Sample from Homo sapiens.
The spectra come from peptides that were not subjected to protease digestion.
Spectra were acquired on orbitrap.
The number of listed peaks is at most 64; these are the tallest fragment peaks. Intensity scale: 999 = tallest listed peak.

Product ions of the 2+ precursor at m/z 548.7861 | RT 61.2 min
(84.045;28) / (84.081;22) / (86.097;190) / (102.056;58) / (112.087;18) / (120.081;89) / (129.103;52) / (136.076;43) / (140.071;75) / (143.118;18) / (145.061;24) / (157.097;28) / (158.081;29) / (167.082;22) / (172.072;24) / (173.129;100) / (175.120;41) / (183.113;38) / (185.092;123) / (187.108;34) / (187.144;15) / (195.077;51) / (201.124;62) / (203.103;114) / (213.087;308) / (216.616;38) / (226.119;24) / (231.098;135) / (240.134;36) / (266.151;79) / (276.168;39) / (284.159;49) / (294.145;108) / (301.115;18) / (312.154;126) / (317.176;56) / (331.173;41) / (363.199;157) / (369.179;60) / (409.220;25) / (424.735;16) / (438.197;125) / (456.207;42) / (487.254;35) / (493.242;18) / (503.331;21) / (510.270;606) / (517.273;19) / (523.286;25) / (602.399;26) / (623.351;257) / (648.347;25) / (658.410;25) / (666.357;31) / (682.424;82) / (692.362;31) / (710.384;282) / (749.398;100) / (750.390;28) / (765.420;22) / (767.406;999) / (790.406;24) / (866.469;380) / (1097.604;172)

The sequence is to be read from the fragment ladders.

Neutral mass 1095.558 Da (precursor m/z 548.7861, 2+).

The y-ion series, read from the C-terminus, with a start of 19.018 (water plus a proton):
y2 276.168: +257.150 = possibly E + K, or R + T (order not shown)
y3 363.199: +87.031 = S
y4 510.270: +147.071 = F
y5 623.351: +113.081 = L/I
y6 710.384: +87.033 = S
y7 767.406: +57.022 = G
y8 866.469: +99.063 = V
Mass difference, last y ion to MH+: 230.10 = possibly E + T, or M + V (order not shown)

These singly charged ions give only part of the sequence: [gap 230.10]VGSLFS[gap 257.150]. Mass does not tell L from I, so L stands for either.

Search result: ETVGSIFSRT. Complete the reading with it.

230.10: ET, 230.090 by calculation
257.150: RT, 257.149 by calculation
The peptide's calculated mass is 1095.556 Da.

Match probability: 0.99
Peaks accounted for: 767.406: y7, 510.270: y4, 866.469: y8, 213.087: b2-H2O, 710.384: y6, 623.351: y5, 86.097: imm. L/I, 363.199: y3, 231.098: b2, 312.154: b3-H2O, 203.103: a2, 173.129: internal TV-CO, 749.398: y7-H2O, 120.081: imm. F, 201.124: internal TV, 369.179: b4-H2O, 102.056: a1, 129.103: internal VG-CO, 456.207: b5-H2O, 276.168: y2, 183.113: internal TV-H2O, 157.097: internal VG, 84.045: imm. E-H2O, 145.061: internal GS, 493.242: y4-NH3, 112.087: imm. R-NH3, 424.735: y8-H2O(2+)